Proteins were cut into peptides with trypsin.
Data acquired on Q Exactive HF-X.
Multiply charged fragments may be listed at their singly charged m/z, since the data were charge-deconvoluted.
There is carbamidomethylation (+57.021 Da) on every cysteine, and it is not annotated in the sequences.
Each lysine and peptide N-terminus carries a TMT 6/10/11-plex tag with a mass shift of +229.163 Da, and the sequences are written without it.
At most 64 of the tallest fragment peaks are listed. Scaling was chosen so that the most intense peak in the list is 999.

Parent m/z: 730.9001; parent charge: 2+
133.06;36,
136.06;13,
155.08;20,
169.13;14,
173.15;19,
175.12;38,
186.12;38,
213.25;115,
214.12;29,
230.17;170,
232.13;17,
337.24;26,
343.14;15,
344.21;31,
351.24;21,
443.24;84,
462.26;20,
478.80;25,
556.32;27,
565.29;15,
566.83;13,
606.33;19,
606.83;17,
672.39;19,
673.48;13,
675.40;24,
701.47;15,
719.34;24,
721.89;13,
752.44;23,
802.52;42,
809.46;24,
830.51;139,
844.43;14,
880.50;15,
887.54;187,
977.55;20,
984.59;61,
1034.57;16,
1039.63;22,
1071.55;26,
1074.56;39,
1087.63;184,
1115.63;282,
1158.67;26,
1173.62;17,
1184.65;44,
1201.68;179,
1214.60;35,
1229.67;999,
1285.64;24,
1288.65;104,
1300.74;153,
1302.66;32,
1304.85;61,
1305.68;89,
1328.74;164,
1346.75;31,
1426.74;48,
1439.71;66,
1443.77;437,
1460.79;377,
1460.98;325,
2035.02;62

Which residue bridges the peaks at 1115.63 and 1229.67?
With a residue mass of 114.04, asparagine (N) matches the gap of 114.04.

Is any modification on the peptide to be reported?
No modification to report.

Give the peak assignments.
{"133.06": "y1", "232.13": "y2", "344.21": "b1", "701.47": "b2", "830.51": "b3", "887.54": "b4", "984.59": "b5", "1115.63": "b6", "1229.67": "b7", "1328.74": "b8", "214.12": "y2-H2O", "606.33": "b7-H2O 2+", "606.83": "b7-NH3 2+", "673.48": "a2", "802.52": "a3", "1087.63": "a6", "1201.68": "a7", "1300.74": "a8", "721.89": "precursor-H2O 2+", "1460.79": "precursor", "343.14": "internal PMN", "230.17": "cleaved tag"}

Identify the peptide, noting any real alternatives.
NKEGPMNVN
Est. probability: 99%

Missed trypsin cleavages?
1 found, after K2.

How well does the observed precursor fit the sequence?
With a calculated m/z of 730.9002, the error comes to -0.2 ppm.

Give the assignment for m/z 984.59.
At m/z 984.59: b5, corresponding to the first 5 residues (NKEGP), charge 1+.